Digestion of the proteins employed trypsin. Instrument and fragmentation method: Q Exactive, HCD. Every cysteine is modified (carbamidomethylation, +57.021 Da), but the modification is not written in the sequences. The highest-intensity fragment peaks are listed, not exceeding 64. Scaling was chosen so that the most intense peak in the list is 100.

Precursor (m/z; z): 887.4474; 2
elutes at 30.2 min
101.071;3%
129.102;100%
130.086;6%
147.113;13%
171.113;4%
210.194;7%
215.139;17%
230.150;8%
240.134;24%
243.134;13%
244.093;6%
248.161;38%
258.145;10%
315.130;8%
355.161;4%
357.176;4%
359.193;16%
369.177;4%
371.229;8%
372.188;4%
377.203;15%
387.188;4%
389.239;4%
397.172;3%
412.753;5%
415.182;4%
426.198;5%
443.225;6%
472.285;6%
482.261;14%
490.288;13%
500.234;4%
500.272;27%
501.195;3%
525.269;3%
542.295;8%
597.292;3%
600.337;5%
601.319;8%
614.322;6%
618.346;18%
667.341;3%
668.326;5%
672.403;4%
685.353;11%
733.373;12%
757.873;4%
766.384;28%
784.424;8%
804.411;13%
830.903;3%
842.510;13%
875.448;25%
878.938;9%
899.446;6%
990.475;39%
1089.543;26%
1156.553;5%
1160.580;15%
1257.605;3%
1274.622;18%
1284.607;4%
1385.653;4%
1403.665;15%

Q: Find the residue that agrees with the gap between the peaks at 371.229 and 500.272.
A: The spacing comes out at 129.043. That corresponds to glutamate (E), residue mass 129.043.

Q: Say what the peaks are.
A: 147.11 = y1+, 248.16 = y2+, 377.20 = y3+, 490.29 = y4+, 618.35 = y5+, 733.37 = y6+, 804.41 = y7+, 875.45 = y8+, 990.48 = y9+, 1089.54 = y10+, 1160.58 = y11+, 1274.62 = y12+, 1403.67 = y13+, 766.38 = y14++, 830.90 = y15++, 243.13 = b2+, 371.23 = b3+, 500.27 = b4+, 685.35 = b6+, 784.42 = b7+, 899.45 = b8+, 1156.55 = b11+, 1284.61 = b12+, 129.10 = y1-H2O+, 130.09 = y1-NH3+, 230.15 = y2-H2O+, 359.19 = y3-H2O+, 600.34 = y5-H2O+, 601.32 = y5-NH3+, 1257.61 = y12-NH3+, 1385.65 = y13-H2O+, 757.87 = y14-NH3++, 482.26 = b4-H2O+, 597.29 = b5-NH3+, 667.34 = b6-H2O+, 668.33 = b6-NH3+, 215.14 = a2+, 878.94 = precursor-NH3++, 171.11 = AV internal, 240.13 = EK-H2O internal, 244.09 = EN internal, 258.15 = EK internal, 315.13 = ENA internal, 357.18 = DQL internal, 369.18 = EKE-H2O internal, 372.19 = KEN internal, 387.19 = EKE internal, 443.23 = KENA internal, 101.07 = imm. Q

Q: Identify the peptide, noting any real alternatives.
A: {"LEKENAVDAADQLETK": "99%"}

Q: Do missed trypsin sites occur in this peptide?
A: The peptide has 1, after K3.

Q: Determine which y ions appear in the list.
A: y1, y2, y3, y4, y5, y6, y7, y8, y9, y10, y11, y12, y13, y14 and y15.